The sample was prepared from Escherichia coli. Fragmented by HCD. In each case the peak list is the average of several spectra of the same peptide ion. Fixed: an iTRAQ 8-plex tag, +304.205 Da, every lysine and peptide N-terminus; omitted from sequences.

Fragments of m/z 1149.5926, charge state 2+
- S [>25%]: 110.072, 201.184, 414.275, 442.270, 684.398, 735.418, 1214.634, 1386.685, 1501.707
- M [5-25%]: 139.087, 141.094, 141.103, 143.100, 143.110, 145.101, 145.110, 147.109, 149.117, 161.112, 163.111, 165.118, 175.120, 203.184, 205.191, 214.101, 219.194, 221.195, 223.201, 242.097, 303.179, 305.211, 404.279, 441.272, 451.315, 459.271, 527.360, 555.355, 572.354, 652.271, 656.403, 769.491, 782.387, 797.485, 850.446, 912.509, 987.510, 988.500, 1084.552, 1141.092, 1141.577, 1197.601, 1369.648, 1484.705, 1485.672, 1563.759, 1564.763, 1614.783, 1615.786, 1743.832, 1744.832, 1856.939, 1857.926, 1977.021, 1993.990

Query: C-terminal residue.
R, that is, arginine.

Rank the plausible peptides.
HIEIN[Deamidated]GDNLHDYLGVQR (99%)

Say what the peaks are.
[(110.072, "Imm-H"), (175.120, "y1"), (303.179, "y2"), (305.211, "intact tag"), (414.275, "a1"), (442.270, "b1"), (459.271, "y4"), (527.360, "a2"), (555.355, "b2"), (572.354, "y5"), (656.403, "a3"), (684.398, "b3"), (735.418, "y6"), (769.491, "a4"), (782.387, "b11++"), (797.485, "b4"), (850.446, "y7"), (912.509, "b5"), (987.510, "y8"), (988.500, "y8 13C"), (1084.552, "b7"), (1141.092, "precursor-NH3++"), (1141.577, "precursor-NH3++ 13C"), (1197.601, "y10-NH3"), (1214.634, "y10"), (1369.648, "y12-NH3"), (1386.685, "y12"), (1484.705, "y13-NH3"), (1501.707, "y13"), (1563.759, "b11"), (1564.763, "b11 13C"), (1614.783, "y14"), (1615.786, "y14 13C"), (1743.832, "y15"), (1744.832, "y15 13C"), (1856.939, "y16"), (1857.926, "y16 13C")]

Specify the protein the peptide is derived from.
Lon protease (lon, P0A9M0), residues 567 to 583.

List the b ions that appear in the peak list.
b1, b2, b3, b4, b5, b7 and b11.